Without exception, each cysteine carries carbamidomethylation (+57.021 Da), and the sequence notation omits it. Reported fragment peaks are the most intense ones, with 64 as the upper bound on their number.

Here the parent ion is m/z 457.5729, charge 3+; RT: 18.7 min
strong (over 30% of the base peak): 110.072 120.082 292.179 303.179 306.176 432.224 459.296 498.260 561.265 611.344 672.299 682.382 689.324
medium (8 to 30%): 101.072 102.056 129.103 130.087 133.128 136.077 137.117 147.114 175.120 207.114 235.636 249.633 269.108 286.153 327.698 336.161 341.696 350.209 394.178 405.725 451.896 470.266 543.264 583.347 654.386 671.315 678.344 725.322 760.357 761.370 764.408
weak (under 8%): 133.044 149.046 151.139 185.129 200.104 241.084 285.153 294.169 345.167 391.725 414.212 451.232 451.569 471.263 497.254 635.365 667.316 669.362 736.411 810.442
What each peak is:
175.120  y1
303.179  y2
432.224  y3
561.265  y4
689.324  y5
345.167  y5^2
760.357  y6
294.169  b2
498.260  b4
249.633  b4^2
611.344  b5
306.176  b5^2
682.382  b6
341.696  b6^2
810.442  b7
405.725  b7^2
286.153  y2-NH3
414.212  y3-H2O
671.315  y5-H2O
672.299  y5-NH3
336.161  y5-H2O^2
470.266  a4
583.347  a5
654.386  a6
451.569  precursor-H2O^3
451.896  precursor-NH3^3
185.129  internal-LA
200.104  internal-AQ
101.072  immonium Q
102.056  immonium E
110.072  immonium H
120.082  immonium F
Peptide call: HRGFLAQEEQR, high
Mods: none
Formula: C58H91N21O18
Calculated monoisotopic mass: 1369.6851 Da
Precursor error: +8.6 ppm
Explained intensity: 64%
Cleavages seen: 8 of 10
From protein: E3 ubiquitin-protein ligase TRIM58 (TRIM58, Q8NG06)
Position in protein: 189-199
Neutral mass: 1369.697 Da

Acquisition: In terms of species, the sample is from Homo sapiens. Cleaved with trypsin. Fragmentation mode: HCD.